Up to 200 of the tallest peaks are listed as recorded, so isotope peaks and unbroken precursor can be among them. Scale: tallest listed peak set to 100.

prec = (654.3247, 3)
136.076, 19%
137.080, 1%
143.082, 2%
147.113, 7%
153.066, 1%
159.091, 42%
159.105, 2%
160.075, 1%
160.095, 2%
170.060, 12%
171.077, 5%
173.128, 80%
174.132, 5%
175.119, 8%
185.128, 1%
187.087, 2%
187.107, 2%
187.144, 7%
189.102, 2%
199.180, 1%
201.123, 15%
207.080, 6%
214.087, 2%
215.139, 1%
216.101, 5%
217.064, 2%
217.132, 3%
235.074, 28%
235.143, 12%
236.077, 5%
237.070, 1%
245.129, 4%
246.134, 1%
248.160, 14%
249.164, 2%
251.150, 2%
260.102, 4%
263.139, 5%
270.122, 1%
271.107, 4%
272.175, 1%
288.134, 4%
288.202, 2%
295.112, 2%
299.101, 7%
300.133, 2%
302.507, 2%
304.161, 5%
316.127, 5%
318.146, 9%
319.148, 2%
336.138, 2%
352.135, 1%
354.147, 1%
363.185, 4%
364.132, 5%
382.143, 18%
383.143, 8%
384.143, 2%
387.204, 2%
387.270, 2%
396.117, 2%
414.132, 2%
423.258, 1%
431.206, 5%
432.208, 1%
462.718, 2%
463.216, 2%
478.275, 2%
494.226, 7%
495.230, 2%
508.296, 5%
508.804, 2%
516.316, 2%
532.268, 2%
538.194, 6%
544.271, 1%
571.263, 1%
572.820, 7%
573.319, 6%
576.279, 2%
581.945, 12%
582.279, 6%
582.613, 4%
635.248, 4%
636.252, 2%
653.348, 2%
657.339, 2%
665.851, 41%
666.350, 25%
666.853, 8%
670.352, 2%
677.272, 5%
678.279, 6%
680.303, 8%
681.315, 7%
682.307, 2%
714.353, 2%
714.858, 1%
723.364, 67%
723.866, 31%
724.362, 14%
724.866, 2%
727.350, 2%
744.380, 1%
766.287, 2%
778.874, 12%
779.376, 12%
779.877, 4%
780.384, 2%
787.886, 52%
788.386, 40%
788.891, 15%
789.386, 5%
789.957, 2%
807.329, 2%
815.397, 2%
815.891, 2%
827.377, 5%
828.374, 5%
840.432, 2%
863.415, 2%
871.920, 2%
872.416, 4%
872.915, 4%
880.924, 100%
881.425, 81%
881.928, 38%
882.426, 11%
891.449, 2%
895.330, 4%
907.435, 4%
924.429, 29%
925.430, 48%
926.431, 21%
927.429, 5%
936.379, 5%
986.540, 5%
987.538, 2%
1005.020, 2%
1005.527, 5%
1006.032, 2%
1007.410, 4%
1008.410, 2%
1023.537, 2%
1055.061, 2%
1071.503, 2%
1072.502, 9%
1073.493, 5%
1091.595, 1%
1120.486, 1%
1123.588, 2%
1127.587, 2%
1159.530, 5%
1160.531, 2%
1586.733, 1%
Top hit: SIWEDGEETLREEVLR
Estimated confidence: 99%
Not ruled out: none found
PTMs: none
Mass error: -0.8 ppm
Matched intensity: 60%
Bonds covered: 10 of 15
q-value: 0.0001
Source protein: AAA+ ATPase domain-containing protein (100115023, A0A7M7GEU2)
Precursor neutral mass: 1959.952 Da
Order taken from the database: S1-I2, G6-E7, T9-E12
Peak labels: 175.119 [y1]; 288.202 [y2]; 387.270 [y3]; 516.316 [y4]; 508.296 [y8^2]; 572.820 [y9^2]; 665.851 [y11^2]; 723.364 [y12^2]; 787.886 [y13^2]; 880.924 [y14^2]; 201.123 [b2]; 387.204 [b3]; 657.339 [y11-NH3^2]; 714.353 [y12-H2O^2]; 778.874 [y13-H2O^2]; 871.920 [y14-H2O^2]; 872.416 [y14-NH3^2]; 828.374 [b14-H2O^2]; 173.128 [a2]; 187.144 [int(TL-CO)]; 215.139 [int(TL)]; 288.134 [int(WE-CO)]; 316.127 [int(WE)]; 159.091 [W immonium]; 160.095 [W immonium M+1]; 174.132 [a2 M+1]; 573.319 [y9^2 M+1]; 666.350 [y11^2 M+1]; 666.853 [y11^2 M+2]; 714.858 [y12-H2O^2 M+1]; 723.866 [y12^2 M+1]; 724.362 [y12^2 M+2]; 724.866 [y12^2 M+3]; 779.376 [y13-H2O^2 M+1]; 779.877 [y13-H2O^2 M+2]; 780.384 [y13-H2O^2 M+3]; 788.386 [y13^2 M+1]; 788.891 [y13^2 M+2]; 789.386 [y13^2 M+3]; 872.915 [y14-NH3^2 M+1]; 881.425 [y14^2 M+1]; 881.928 [y14^2 M+2]; 882.426 [y14^2 M+3]
Probable second peptide in the scan: M(ox)SFPFWMDTK/2 at m/z 653.29, with 147.113 [y1]; 235.074 [b2]; 248.160 [y2]; 363.185 [y3]; 382.143 [b3]; 494.226 [y4]; 680.303 [y5]; 827.377 [y6]; 924.429 [y7]

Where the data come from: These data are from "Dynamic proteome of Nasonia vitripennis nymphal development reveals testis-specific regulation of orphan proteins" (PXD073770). Material from Nasonia vitripennis was analysed. Digest: trypsin. The experiment used Q Exactive HF as its mass spectrometer.